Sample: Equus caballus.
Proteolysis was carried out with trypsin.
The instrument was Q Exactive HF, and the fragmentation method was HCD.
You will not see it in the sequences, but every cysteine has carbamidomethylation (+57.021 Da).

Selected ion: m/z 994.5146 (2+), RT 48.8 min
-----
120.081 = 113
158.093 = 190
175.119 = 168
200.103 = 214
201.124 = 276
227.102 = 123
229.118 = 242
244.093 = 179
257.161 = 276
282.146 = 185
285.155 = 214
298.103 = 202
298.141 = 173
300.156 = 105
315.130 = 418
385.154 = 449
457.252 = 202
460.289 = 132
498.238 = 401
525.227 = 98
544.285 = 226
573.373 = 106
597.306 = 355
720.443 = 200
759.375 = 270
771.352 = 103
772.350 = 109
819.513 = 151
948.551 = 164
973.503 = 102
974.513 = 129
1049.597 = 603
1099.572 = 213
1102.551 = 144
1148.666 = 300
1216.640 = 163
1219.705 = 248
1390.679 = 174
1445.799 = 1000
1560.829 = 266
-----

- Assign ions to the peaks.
  immonium F at 120.081, y1-NH3 at 158.093, y1 at 175.119, internal AQ at 200.103, a2 at 201.124, internal PE at 227.102, b2 at 229.118, internal QD at 244.093, b3-H2O at 282.146, internal PEA at 298.141, b3 at 300.156, internal AQD at 315.130, y4 at 460.289, b5-H2O at 525.227, y5 at 573.373, y6 at 720.443, y7 at 819.513, y8 at 948.551, y9 at 1049.597, y10 at 1148.666, y11 at 1219.705, y13 at 1445.799, y14 at 1560.829

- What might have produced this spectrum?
  #1 EVAQDPEAVTEVFLTALR, 90%

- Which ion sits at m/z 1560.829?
  The annotation at m/z 1560.829 is y14, which stands for the last 14 residues (DPEAVTEVFLTALR), charge 1+.

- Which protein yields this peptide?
  Estradiol 17-beta-dehydrogenase (HSD17B1, A0A5K1UDC8), residues 229 to 246.

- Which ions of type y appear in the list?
  y1, y4, y5, y6, y7, y8, y9, y10, y11, y13 and y14.

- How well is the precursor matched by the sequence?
  Theoretical m/z = 994.5204, thus error = -5.8 ppm.